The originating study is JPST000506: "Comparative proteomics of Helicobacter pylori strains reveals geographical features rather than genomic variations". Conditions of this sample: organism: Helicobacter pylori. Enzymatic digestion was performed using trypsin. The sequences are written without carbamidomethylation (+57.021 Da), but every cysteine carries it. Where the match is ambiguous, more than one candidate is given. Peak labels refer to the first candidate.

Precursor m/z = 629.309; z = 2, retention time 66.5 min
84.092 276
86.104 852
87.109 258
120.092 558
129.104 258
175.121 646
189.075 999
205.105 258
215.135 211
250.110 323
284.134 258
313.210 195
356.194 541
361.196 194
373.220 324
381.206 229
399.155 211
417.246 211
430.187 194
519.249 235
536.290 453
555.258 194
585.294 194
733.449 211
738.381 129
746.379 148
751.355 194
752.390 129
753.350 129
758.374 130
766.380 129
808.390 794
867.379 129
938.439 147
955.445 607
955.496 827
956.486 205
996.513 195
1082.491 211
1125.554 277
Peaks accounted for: 189.075 = b2, 808.390 = y7, 175.121 = y1, 955.445 = y8, 356.194 = y3-NH3, 536.290 = y4, 373.220 = y3, 1125.554 = y10, 284.134 = b3-H2O, 519.249 = y4-NH3, 1082.491 = b10, 751.355 = y6, 938.439 = y8-NH3, 867.379 = b8-NH3
Matches:
1. MGIFGTNYPTR selected as M+1 (90%)
Modified residues: none | Elemental formula: C56H85N15O16S | Intensity explained: 46% | Observed mass: 1256.603 Da (M+1 peak)